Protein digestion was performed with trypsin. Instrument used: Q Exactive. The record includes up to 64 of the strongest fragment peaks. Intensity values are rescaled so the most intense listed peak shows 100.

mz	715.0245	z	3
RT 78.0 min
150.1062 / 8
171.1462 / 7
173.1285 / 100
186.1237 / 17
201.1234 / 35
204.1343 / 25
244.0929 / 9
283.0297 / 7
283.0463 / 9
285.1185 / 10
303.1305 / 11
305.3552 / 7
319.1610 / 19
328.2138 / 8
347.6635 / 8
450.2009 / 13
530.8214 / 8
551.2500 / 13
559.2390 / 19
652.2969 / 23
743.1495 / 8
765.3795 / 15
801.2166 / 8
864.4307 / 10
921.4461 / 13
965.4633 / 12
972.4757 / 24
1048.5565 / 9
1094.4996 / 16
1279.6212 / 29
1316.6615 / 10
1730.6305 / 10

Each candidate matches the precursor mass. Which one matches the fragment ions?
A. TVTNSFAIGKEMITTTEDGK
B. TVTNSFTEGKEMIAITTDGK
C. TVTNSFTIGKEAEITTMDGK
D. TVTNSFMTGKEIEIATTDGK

Answer C: TVTNSFTIGKEAEITTMDGK. Matched b and y ions: 6 for A, 5 for B, 11 for C and 5 for D.

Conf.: 0.99
Peak identities: a2 = 173.1285 | b2 = 201.1234 | y12 = 1279.6212 | y2 = 204.1343 | y6 = 652.2969 | y3 = 319.1610 | y2-H2O = 186.1237 | y10 = 1094.4996 | y7 = 765.3795 | y17^2 = 921.4461 | y4 = 450.2009 | y5 = 551.2500 | y9 = 965.4633 | internal TNS = 303.1305 | internal TNS-H2O = 285.1185